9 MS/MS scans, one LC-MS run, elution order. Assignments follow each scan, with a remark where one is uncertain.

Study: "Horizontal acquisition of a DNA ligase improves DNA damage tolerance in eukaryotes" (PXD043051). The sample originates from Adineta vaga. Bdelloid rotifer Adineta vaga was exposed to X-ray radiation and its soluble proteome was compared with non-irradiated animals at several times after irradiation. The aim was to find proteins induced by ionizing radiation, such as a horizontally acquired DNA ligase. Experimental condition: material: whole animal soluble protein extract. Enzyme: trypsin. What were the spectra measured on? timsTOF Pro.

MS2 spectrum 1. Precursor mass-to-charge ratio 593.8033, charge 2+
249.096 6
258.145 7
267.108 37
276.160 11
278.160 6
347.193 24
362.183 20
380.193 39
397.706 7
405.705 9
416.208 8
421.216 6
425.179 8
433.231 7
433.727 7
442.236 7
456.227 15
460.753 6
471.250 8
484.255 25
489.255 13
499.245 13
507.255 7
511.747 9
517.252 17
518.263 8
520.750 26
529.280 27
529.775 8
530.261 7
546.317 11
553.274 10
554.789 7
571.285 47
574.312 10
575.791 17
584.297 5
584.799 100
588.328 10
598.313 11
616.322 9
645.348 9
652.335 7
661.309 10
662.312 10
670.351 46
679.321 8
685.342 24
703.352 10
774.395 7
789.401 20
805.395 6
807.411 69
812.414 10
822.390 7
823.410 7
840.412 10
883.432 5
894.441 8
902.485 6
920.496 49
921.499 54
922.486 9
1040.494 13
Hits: unassigned

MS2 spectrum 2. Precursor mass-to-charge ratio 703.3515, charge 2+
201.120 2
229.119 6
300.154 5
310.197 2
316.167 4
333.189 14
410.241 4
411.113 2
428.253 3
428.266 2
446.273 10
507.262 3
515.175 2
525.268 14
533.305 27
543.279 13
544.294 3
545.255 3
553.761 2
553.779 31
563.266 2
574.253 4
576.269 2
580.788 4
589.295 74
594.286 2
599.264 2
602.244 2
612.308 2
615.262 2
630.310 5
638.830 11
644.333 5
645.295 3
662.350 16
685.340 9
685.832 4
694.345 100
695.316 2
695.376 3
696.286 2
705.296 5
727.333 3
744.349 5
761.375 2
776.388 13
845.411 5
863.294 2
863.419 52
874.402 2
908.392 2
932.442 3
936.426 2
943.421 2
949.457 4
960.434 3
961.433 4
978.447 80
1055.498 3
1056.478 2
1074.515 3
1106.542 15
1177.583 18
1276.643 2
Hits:
- EVAKDSNQ(+0.98)SIGTR (very high)
Elemental formula: C56H96N18O24; Monoisotopic mass: 1404.6845 Da
Assigned peaks:
201.120 2 a2
229.119 6 b2
300.154 5 b3
310.197 2 unassigned
316.167 4 y3-NH3
333.189 14 y3
410.241 4 b4-H2O
411.113 2 unassigned
428.253 3 b4
428.266 2 y4-H2O
446.273 10 y4
507.262 3 unassigned
515.175 2 unassigned
525.268 14 b5-H2O
533.305 27 y5
543.279 13 b5
544.294 3 unassigned
545.255 3 y10-NH3++
553.761 2 unassigned
553.779 31 y10++
563.266 2 unassigned
574.253 4 unassigned
576.269 2 unassigned
580.788 4 y11-NH3++
589.295 74 y11++
594.286 2 unassigned
599.264 2 unassigned
602.244 2 unassigned
612.308 2 b6-H2O
615.262 2 unassigned
630.310 5 b6
638.830 11 y12++
644.333 5 y6-H2O
645.295 3 unassigned
662.350 16 y6
685.340 9 unassigned
685.832 4 unassigned
694.345 100 precursor-H2O++
695.316 2 unassigned
695.376 3 unassigned
696.286 2 unassigned
705.296 5 unassigned
727.333 3 b7-NH3
744.349 5 b7
761.375 2 unassigned
776.388 13 y7
845.411 5 y8-H2O
863.294 2 unassigned
863.419 52 y8
874.402 2 unassigned
908.392 2 unassigned
932.442 3 unassigned
936.426 2 unassigned
943.421 2 unassigned
949.457 4 unassigned
960.434 3 b9
961.433 4 y9-NH3
978.447 80 y9
1055.498 3 b10-H2O
1056.478 2 b10-NH3
1074.515 3 unassigned
1106.542 15 y10
1177.583 18 y11
1276.643 2 y12

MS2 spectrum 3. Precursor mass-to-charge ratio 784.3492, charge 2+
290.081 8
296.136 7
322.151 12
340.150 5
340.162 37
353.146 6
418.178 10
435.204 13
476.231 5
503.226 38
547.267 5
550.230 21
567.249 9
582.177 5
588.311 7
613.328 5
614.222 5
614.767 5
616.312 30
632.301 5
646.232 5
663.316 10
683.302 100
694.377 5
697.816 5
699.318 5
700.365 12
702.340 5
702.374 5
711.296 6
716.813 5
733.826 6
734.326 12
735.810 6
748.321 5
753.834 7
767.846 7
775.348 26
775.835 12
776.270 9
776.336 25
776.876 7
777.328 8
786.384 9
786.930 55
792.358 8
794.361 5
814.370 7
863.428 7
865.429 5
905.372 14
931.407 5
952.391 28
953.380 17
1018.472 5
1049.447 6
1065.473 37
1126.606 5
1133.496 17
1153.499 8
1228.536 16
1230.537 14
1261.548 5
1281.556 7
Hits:
- TSHYLC(+71.04)EIDQC(+57.02)K (moderate)
Assigned peaks:
290.081 8 unassigned
296.136 7 unassigned
322.151 12 unassigned
340.150 5 unassigned
340.162 37 unassigned
353.146 6 unassigned
418.178 10 y3-NH3
435.204 13 y3
476.231 5 unassigned
503.226 38 unassigned
547.267 5 unassigned
550.230 21 y4
567.249 9 b9++
582.177 5 unassigned
588.311 7 unassigned
613.328 5 unassigned
614.222 5 unassigned
614.767 5 unassigned
616.312 30 unassigned
632.301 5 unassigned
646.232 5 unassigned
663.316 10 y5
683.302 100 unassigned
694.377 5 unassigned
697.816 5 unassigned
699.318 5 unassigned
700.365 12 unassigned
702.340 5 unassigned
702.374 5 unassigned
711.296 6 b11++
716.813 5 unassigned
733.826 6 y11++
734.326 12 unassigned
735.810 6 unassigned
748.321 5 unassigned
753.834 7 unassigned
767.846 7 unassigned
775.348 26 precursor-H2O++
775.835 12 precursor-NH3++
776.270 9 unassigned
776.336 25 b6
776.876 7 unassigned
777.328 8 unassigned
786.384 9 unassigned
786.930 55 unassigned
792.358 8 y6
794.361 5 unassigned
814.370 7 unassigned
863.428 7 unassigned
865.429 5 unassigned
905.372 14 b7
931.407 5 unassigned
952.391 28 unassigned
953.380 17 unassigned
1018.472 5 b8
1049.447 6 unassigned
1065.473 37 unassigned
1126.606 5 unassigned
1133.496 17 b9
1153.499 8 unassigned
1228.536 16 unassigned
1230.537 14 unassigned
1261.548 5 b10
1281.556 7 unassigned

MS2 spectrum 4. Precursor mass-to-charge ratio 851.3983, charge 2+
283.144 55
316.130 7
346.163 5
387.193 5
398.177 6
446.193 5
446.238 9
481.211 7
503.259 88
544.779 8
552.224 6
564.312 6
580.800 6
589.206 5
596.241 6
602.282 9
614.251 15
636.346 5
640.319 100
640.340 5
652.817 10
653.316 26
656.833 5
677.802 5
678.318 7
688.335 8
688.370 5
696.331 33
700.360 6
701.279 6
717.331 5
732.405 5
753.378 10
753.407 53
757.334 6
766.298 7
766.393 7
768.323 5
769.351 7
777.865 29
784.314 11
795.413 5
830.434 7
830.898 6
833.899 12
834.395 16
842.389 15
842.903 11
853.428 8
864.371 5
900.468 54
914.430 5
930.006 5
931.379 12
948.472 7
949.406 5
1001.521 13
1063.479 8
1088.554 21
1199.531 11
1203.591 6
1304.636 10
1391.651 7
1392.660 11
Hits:
- FYSTDSTFIHGGVDR (very high)
Elemental formula: C76H108N20O25; Monoisotopic mass: 1700.7794 Da
Assigned peaks:
283.144 55 a2
316.130 7 unassigned
346.163 5 unassigned
387.193 5 unassigned
398.177 6 b3
446.193 5 unassigned
446.238 9 y4
481.211 7 b4-H2O
503.259 88 y5
544.779 8 y10++
552.224 6 unassigned
564.312 6 unassigned
580.800 6 unassigned
589.206 5 unassigned
596.241 6 b5-H2O
602.282 9 y11++
614.251 15 b5
636.346 5 unassigned
640.319 100 y6
640.340 5 unassigned
652.817 10 y12++
653.316 26 unassigned
656.833 5 unassigned
677.802 5 unassigned
678.318 7 unassigned
688.335 8 unassigned
688.370 5 unassigned
696.331 33 y13++
700.360 6 unassigned
701.279 6 b6
717.331 5 unassigned
732.405 5 unassigned
753.378 10 unassigned
753.407 53 y7
757.334 6 unassigned
766.298 7 unassigned
766.393 7 unassigned
768.323 5 unassigned
769.351 7 y14-NH3++
777.865 29 y14++
784.314 11 b7-H2O
795.413 5 unassigned
830.434 7 unassigned
830.898 6 unassigned
833.899 12 unassigned
834.395 16 unassigned
842.389 15 precursor-H2O++
842.903 11 unassigned
853.428 8 unassigned
864.371 5 unassigned
900.468 54 y8
914.430 5 unassigned
930.006 5 unassigned
931.379 12 b8-H2O
948.472 7 unassigned
949.406 5 b8
1001.521 13 y9
1063.479 8 unassigned
1088.554 21 y10
1199.531 11 b10
1203.591 6 y11
1304.636 10 y12
1391.651 7 y13
1392.660 11 unassigned

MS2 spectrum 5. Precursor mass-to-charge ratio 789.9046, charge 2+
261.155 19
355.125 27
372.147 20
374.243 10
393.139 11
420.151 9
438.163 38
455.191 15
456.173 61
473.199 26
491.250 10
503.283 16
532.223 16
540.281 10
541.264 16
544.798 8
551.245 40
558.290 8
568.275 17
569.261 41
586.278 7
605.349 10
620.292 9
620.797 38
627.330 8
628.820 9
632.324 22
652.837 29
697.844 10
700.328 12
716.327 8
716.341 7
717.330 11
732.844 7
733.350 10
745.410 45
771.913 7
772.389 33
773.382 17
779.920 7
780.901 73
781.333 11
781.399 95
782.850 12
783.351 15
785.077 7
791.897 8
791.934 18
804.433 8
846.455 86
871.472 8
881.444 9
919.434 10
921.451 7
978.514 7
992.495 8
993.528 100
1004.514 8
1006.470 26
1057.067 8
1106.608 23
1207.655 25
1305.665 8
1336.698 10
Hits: unknown

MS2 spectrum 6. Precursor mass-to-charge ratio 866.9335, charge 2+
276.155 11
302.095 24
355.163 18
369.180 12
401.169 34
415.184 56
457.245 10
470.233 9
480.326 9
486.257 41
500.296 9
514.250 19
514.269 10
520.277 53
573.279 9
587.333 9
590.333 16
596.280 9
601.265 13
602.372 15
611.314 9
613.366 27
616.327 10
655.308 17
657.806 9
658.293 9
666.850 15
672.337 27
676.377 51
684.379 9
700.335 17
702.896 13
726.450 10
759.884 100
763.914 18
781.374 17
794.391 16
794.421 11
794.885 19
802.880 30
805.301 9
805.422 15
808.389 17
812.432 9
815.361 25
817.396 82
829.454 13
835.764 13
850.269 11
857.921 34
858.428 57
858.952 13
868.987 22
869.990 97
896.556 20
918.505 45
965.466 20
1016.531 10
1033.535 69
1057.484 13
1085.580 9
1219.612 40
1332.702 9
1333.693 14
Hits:
- VN(+0.98)GELWDLERPFEK (very high)
Elemental formula: C79H117N19O25; Monoisotopic mass: 1731.8468 Da
Assigned peaks:
276.155 11 y2
302.095 24 unassigned
355.163 18 unassigned
369.180 12 unassigned
401.169 34 b4
415.184 56 internal-N(+0.98)GEL
457.245 10 unassigned
470.233 9 unassigned
480.326 9 unassigned
486.257 41 a5
500.296 9 unassigned
514.250 19 b5
514.269 10 unassigned
520.277 53 y4
573.279 9 unassigned
587.333 9 unassigned
590.333 16 unassigned
596.280 9 unassigned
601.265 13 unassigned
602.372 15 unassigned
611.314 9 unassigned
613.366 27 unassigned
616.327 10 unassigned
655.308 17 unassigned
657.806 9 unassigned
658.293 9 unassigned
666.850 15 y10++
672.337 27 a6
676.377 51 y5
684.379 9 unassigned
700.335 17 b6
702.896 13 unassigned
726.450 10 unassigned
759.884 100 y12++
763.914 18 unassigned
781.374 17 unassigned
794.391 16 unassigned
794.421 11 unassigned
794.885 19 unassigned
802.880 30 unassigned
805.301 9 unassigned
805.422 15 y6
808.389 17 y13-H2O++
812.432 9 unassigned
815.361 25 b7
817.396 82 y13++
829.454 13 unassigned
835.764 13 unassigned
850.269 11 unassigned
857.921 34 precursor-H2O++
858.428 57 precursor-NH3++
858.952 13 unassigned
868.987 22 unassigned
869.990 97 unassigned
896.556 20 unassigned
918.505 45 y7
965.466 20 unassigned
1016.531 10 unassigned
1033.535 69 y8
1057.484 13 b9
1085.580 9 unassigned
1219.612 40 y9
1332.702 9 y10
1333.693 14 unassigned

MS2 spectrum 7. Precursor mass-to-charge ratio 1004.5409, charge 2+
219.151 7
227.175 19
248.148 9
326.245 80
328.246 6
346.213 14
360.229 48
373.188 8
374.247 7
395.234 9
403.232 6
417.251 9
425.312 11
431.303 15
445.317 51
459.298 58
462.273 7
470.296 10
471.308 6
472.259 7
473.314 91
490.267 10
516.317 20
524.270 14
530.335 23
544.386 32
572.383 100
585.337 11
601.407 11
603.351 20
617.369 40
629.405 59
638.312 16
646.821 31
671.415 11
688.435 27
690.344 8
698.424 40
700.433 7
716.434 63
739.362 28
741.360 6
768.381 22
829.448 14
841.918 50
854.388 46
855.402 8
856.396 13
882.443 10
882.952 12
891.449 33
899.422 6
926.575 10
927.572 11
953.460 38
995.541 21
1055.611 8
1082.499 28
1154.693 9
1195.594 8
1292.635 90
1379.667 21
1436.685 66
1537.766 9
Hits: no confident match

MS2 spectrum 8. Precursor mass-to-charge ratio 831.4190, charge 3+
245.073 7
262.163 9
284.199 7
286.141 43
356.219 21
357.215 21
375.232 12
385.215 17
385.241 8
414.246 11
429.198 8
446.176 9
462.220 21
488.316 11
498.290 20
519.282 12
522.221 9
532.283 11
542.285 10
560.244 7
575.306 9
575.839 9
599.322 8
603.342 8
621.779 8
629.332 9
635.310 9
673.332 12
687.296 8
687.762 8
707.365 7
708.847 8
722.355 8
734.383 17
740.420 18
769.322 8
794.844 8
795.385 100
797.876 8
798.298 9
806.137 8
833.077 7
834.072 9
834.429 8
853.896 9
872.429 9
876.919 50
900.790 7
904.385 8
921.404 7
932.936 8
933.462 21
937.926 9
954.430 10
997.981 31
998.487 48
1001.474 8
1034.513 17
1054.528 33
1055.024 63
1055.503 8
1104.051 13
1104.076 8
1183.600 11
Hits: unassigned

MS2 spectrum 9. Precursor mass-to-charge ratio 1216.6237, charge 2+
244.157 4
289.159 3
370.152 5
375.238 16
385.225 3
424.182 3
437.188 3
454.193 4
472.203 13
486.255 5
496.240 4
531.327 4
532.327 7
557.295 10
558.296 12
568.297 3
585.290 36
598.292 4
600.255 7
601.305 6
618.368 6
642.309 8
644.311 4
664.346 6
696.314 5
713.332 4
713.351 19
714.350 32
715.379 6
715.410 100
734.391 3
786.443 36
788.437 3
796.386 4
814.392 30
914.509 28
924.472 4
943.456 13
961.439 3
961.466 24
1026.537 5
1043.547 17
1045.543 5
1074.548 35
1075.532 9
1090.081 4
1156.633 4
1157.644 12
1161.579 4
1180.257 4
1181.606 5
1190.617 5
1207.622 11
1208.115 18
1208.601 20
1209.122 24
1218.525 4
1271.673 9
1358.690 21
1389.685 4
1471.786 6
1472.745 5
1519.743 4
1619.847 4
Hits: not identified